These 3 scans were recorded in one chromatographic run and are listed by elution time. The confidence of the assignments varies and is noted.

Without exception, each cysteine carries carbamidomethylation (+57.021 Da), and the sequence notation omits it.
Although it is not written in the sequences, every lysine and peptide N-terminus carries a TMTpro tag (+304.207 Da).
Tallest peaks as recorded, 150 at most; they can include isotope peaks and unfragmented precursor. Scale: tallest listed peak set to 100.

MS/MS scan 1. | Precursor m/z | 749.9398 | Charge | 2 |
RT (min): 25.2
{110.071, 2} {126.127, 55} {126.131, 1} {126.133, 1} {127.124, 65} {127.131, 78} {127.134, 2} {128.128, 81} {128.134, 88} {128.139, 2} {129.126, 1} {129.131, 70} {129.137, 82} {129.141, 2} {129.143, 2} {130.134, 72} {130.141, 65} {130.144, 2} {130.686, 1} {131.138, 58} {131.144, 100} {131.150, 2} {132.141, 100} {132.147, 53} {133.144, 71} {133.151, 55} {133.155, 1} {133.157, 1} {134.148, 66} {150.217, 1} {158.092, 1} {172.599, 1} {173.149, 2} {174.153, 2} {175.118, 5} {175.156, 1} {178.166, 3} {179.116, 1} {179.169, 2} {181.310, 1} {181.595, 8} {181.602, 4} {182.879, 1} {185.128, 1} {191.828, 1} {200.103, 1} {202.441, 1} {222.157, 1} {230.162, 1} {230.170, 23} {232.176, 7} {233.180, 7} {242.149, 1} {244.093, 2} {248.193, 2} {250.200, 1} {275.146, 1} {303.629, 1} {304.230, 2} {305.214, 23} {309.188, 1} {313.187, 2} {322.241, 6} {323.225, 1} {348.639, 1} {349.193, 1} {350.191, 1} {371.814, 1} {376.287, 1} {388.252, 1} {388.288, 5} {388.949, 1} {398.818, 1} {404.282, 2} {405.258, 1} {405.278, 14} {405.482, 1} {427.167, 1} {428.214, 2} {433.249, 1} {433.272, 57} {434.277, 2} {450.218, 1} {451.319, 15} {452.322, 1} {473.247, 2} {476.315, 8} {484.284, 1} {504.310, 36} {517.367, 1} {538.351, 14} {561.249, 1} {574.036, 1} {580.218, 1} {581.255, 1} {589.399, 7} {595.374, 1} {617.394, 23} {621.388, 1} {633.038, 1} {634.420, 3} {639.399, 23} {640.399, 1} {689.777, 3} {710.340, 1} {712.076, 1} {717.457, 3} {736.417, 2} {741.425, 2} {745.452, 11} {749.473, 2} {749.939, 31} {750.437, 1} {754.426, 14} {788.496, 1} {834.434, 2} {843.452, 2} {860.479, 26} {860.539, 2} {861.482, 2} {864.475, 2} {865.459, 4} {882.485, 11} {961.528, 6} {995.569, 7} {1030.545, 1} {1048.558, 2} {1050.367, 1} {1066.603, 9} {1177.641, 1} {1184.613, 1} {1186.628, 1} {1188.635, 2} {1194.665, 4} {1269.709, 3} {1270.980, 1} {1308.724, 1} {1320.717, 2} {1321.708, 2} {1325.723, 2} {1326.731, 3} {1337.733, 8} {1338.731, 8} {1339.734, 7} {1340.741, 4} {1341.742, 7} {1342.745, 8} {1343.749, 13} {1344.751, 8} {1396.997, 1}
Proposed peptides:
1. QALQDTSK (confident)
Assigned peaks:
- 126.127: reporter ion
- 126.131: reporter ion
- 126.133: reporter ion
- 127.124: reporter ion
- 127.131: reporter ion
- 127.134: reporter ion
- 128.128: reporter ion
- 128.134: reporter ion
- 128.139: reporter ion
- 129.126: reporter ion
- 129.131: reporter ion
- 129.137: reporter ion
- 129.141: reporter ion
- 129.143: reporter ion
- 130.134: reporter ion
- 130.141: reporter ion
- 130.144: reporter ion
- 131.138: reporter ion
- 131.144: reporter ion
- 131.150: reporter ion
- 132.141: reporter ion
- 132.147: reporter ion
- 133.144: reporter ion
- 133.151: reporter ion
- 133.155: reporter ion
- 133.157: reporter ion
- 134.148: reporter ion
- 185.128: internal AL
- 242.149: internal LQ
- 244.093: internal QD
- 305.214: cleaved tag
- 313.187: internal ALQ
- 405.278: a1
- 428.214: internal ALQD
- 433.272: b1
- 434.277: b1 M+1
- 451.319: y1
- 452.322: y1 M+1
- 476.315: a2
- 504.310: b2
- 538.351: y2
- 589.399: a3
- 617.394: b3
- 621.388: y3-H2O
- 639.399: y3
- 640.399: y3 M+1
- 717.457: a4
- 736.417: y4-H2O
- 741.425: prec-NH3++
- 745.452: b4
- 749.939: prec++
- 750.437: prec++ M+1
- 754.426: y4
- 843.452: b5-NH3
- 860.479: b5
- 861.482: b5 M+1
- 864.475: y5-H2O
- 865.459: y5-NH3
- 882.485: y5
- 961.528: b6
- 995.569: y6
- 1030.545: b7-H2O
- 1048.558: b7
- 1066.603: y7

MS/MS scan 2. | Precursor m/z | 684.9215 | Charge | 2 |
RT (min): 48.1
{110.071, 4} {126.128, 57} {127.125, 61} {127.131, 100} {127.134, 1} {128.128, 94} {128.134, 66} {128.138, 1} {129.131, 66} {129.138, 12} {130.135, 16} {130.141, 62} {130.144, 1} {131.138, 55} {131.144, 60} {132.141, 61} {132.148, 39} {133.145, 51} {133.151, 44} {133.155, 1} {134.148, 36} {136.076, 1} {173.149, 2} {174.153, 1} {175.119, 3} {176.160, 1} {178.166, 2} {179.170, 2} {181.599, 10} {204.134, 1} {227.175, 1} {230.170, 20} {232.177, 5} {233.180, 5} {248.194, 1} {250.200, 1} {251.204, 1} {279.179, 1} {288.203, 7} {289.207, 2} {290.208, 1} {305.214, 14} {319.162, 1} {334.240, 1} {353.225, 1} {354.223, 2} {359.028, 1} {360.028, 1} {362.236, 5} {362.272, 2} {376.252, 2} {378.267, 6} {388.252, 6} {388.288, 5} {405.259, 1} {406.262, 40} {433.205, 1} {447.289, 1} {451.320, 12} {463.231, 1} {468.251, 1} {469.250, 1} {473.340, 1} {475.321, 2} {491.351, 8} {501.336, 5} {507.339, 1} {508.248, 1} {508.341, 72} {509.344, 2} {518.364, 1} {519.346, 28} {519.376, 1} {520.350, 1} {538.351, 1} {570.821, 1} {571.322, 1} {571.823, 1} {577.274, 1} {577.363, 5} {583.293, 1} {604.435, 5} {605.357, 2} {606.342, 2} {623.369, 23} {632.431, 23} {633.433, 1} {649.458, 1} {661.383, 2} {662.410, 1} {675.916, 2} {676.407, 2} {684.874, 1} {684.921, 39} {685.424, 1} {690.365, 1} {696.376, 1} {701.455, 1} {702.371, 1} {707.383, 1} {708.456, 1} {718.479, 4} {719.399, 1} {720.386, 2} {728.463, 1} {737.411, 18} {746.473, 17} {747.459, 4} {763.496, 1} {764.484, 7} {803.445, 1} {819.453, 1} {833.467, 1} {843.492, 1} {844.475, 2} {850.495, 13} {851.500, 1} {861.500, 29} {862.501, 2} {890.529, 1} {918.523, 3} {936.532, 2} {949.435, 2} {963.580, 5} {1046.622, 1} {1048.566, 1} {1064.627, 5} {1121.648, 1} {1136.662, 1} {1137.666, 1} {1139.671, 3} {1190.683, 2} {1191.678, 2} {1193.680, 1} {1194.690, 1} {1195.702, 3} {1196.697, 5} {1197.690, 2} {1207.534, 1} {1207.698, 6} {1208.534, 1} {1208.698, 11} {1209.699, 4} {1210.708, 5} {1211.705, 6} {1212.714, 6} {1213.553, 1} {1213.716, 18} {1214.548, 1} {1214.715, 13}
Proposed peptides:
1. TILNN(+0.98)GK (confident)
Assigned peaks:
- 126.128: reporter ion
- 127.125: reporter ion
- 127.131: reporter ion
- 127.134: reporter ion
- 128.128: reporter ion
- 128.134: reporter ion
- 128.138: reporter ion
- 129.131: reporter ion
- 129.138: reporter ion
- 130.135: reporter ion
- 130.141: reporter ion
- 130.144: reporter ion
- 131.138: reporter ion
- 131.144: reporter ion
- 132.141: reporter ion
- 132.148: reporter ion
- 133.145: reporter ion
- 133.151: reporter ion
- 133.155: reporter ion
- 134.148: reporter ion
- 227.175: internal IL
- 305.214: cleaved tag
- 378.267: a1
- 406.262: b1
- 451.320: y1
- 491.351: a2
- 501.336: b2-H2O
- 508.341: y2
- 509.344: y2 M+1
- 519.346: b2
- 520.350: b2 M+1
- 604.435: a3
- 605.357: y3-H2O
- 606.342: y3-NH3
- 623.369: y3
- 632.431: b3
- 633.433: b3 M+1
- 675.916: prec-H2O++
- 676.407: prec-NH3++
- 684.921: prec++
- 685.424: prec++ M+1
- 718.479: a4
- 719.399: y4-H2O
- 720.386: y4-NH3
- 728.463: b4-H2O
- 737.411: y4
- 746.473: b4
- 833.467: y5-NH3
- 843.492: b5-H2O
- 844.475: b5-NH3
- 850.495: y5
- 851.500: y5 M+1
- 861.500: b5
- 862.501: b5 M+1
- 890.529: a6
- 918.523: b6
- 963.580: y6

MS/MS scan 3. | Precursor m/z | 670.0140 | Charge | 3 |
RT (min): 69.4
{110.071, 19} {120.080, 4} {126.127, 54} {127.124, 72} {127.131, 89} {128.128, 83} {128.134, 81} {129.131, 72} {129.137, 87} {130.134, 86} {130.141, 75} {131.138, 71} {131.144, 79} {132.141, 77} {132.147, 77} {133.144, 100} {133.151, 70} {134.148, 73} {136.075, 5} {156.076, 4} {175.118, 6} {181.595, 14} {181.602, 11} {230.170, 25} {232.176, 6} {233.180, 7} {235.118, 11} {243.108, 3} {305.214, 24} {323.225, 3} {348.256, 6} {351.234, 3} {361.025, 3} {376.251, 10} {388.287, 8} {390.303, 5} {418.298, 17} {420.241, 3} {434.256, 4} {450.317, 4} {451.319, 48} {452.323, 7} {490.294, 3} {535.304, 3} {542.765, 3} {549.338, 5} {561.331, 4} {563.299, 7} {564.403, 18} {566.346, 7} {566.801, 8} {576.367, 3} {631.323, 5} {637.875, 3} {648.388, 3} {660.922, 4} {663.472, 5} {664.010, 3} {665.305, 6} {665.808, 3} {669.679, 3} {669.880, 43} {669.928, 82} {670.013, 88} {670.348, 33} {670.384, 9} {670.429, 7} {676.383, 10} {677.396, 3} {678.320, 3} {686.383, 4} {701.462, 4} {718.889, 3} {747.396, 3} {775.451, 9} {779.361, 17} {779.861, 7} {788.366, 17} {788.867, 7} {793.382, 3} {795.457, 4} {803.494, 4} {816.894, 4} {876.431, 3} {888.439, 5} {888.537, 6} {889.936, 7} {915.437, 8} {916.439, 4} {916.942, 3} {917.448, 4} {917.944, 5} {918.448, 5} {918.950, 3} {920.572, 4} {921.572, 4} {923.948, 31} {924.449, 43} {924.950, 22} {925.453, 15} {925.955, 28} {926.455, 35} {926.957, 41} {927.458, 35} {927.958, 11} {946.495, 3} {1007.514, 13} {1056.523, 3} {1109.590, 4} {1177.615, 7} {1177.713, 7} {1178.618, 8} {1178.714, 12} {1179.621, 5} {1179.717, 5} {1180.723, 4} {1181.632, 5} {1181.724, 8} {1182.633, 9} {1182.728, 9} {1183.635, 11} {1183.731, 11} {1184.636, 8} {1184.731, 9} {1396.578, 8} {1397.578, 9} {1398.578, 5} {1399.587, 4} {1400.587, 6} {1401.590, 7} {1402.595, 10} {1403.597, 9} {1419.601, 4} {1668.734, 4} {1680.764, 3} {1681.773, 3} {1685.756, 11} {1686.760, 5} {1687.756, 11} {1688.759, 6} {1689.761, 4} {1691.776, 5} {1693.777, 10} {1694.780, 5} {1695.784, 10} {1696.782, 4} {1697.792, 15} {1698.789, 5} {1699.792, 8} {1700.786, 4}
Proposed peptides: unknown

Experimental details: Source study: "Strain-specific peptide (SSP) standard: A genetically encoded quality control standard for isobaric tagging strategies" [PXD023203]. The sample was sourced from Mus musculus. A TMTpro 16-plex reference sample built from liver proteomes of eight genetically divergent mouse strains serves as a standard to measure reporter-ion interference, using peptides carrying strain-specific missense variants. The same mixed standard was injected in triplicate with three acquisition methods (high-resolution MS2, SPS-MS3, real-time-search MS3), each with and without FAIMS ion mobility. Sample conditions: material: liver; mixed channels: liver from 8 mouse strains (129S1/SvImJ, A/J, C57BL/6J, CAST/EiJ, NOD/ShiLtJ, NZO/HlLtJ, PWK/PhJ, WSB/EiJ). Proteolytic enzyme: trypsin. The instrument was Orbitrap Eclipse, and the fragmentation method was HCD.